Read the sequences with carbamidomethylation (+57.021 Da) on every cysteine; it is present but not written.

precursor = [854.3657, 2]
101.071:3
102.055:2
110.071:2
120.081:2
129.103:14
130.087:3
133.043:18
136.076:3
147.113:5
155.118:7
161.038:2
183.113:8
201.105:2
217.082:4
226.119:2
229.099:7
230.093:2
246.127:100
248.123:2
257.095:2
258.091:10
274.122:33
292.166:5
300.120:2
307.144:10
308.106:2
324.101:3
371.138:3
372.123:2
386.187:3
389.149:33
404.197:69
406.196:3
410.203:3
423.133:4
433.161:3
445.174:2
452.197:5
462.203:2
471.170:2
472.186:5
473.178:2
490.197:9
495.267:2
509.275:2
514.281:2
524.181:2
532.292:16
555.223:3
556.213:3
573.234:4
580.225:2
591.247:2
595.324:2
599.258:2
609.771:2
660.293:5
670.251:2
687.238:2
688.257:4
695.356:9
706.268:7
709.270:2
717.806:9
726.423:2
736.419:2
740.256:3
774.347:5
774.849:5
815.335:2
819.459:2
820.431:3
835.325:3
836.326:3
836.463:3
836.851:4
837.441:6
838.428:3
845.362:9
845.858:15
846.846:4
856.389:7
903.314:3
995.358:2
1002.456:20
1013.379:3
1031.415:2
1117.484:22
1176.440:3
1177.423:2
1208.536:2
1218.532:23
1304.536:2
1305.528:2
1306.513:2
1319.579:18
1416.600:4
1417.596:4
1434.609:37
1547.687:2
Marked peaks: {"imm. F": 120.081, "y1-H2O": 129.103, "y1-NH3": 130.087, "a1": 133.043, "imm. Y": 136.076, "y1": 147.113, "internal-DT": 217.082, "a2": 246.127, "internal-PC": 258.091, "b2": 274.122, "internal-YK": 292.166, "y2": 307.144, "internal-FC": 308.106, "internal-CY": 324.101, "b3-H2O": 371.138, "y3-H2O": 386.187, "b3": 389.149, "y3": 404.197, "internal-DFC": 423.133, "internal-DTTD": 433.161, "internal-CYK": 452.197, "a4": 462.203, "internal-FCY": 471.170, "b4-H2O": 472.186, "b4": 490.197, "y4-H2O": 514.281, "internal-TDFC": 524.181, "y4": 532.292, "b5-H2O": 573.234, "b5": 591.247, "y9^2": 609.771, "y10^2": 660.293, "b6-H2O": 688.257, "y5": 695.356, "b6": 706.268, "y11^2": 717.806, "y12^2": 774.347, "y12^2 13C": 774.849, "b7-H2O": 835.325, "b7-H2O 13C": 836.326, "prec-H2O^2": 845.362, "prec-NH3^2": 845.858, "b8-H2O": 995.358, "y7": 1002.456, "b8": 1013.379, "y8": 1117.484, "b9": 1176.440, "y9": 1218.532, "b10": 1304.536, "b10 13C": 1305.528, "y10": 1319.579, "y11-H2O": 1416.600, "y11-H2O 13C": 1417.596, "y11": 1434.609, "y12": 1547.687}
Candidates, best first:
#1 CLDTTDFCYKPCK - high
Modifications: only the fixed ones; Elemental formula: C72H110N18O24S3; Calculated mass: 1706.7103 Da; Precursor error: +3.9 ppm; Share of listed intensity explained: 82%; Cleavages seen: 11 of 12; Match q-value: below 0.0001; Observed mass: 1706.717 Da; Stretches of unproven order: F7-C8

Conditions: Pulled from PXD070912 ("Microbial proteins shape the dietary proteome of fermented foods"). Conditions of this sample: material: tempeh; extract: SDS lysate, S-Trap tryptic peptides. Proteins were subjected to digestion with trypsin. Fragmentation was carried out by HCD, with Orbitrap Exploris 480 as the instrument.